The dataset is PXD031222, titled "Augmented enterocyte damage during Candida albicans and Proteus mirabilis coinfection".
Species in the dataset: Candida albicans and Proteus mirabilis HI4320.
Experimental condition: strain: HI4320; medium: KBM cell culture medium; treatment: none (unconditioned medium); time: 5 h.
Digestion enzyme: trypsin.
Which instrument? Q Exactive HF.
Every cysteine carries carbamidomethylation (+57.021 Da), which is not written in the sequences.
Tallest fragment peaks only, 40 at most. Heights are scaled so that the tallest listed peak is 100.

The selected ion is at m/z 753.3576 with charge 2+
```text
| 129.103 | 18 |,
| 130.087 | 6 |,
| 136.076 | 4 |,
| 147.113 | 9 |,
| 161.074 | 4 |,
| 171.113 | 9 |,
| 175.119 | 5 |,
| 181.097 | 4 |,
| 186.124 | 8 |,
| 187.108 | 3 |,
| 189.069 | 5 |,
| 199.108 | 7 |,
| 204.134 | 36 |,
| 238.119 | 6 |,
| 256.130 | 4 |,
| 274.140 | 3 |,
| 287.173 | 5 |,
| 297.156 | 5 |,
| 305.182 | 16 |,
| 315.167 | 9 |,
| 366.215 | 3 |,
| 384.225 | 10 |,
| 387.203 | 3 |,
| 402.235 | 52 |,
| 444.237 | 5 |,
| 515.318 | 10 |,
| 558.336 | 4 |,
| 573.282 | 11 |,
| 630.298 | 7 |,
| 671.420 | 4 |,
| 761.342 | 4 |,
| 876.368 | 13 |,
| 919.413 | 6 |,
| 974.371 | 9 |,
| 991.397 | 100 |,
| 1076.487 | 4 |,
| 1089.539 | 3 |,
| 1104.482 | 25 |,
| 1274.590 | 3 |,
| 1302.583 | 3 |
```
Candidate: RGMVEGMDDLPTGK - 0.99
Mods: none; Calculated mass: 1504.7014 Da; Precursor mass error: -0.5 ppm; Intensity explained: 89%; Cleavages seen: 10 of 13; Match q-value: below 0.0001; Source protein: Elongation factor G (fusA, B4EYV7); Protein positions: 638-651; Protein's organism: Proteus mirabilis; Order not shown by the fragments: R1-V4
Identified fragments:
m/z 147.11: y(1) +K
m/z 204.13: y(2) +G
m/z 305.18: y(3) +T
m/z 402.24: y(4) +P
m/z 515.32: y(5) +L
m/z 444.24: b(4)
m/z 573.28: b(5) +E
m/z 630.30: b(6) +G
m/z 761.34: b(7) +M
m/z 876.37: b(8) +D
m/z 991.40: b(9) +D
m/z 1104.48: b(10) +L
m/z 1302.58: b(12) +PT
m/z 129.10: y(1)-H2O
m/z 130.09: y(1)-NH3
m/z 186.12: y(2)-H2O
m/z 187.11: y(2)-NH3
m/z 287.17: y(3)-H2O
m/z 384.23: y(4)-H2O
m/z 974.37: b(9)-NH3
m/z 1076.49: a(10)
m/z 1274.59: a(12)
m/z 161.07: int. GM-CO
m/z 171.11: int. PT-CO
m/z 181.10: int. PT-H2O
m/z 189.07: int. GM
m/z 199.11: int. PT
m/z 238.12: int. PTG-H2O
m/z 256.13: int. PTG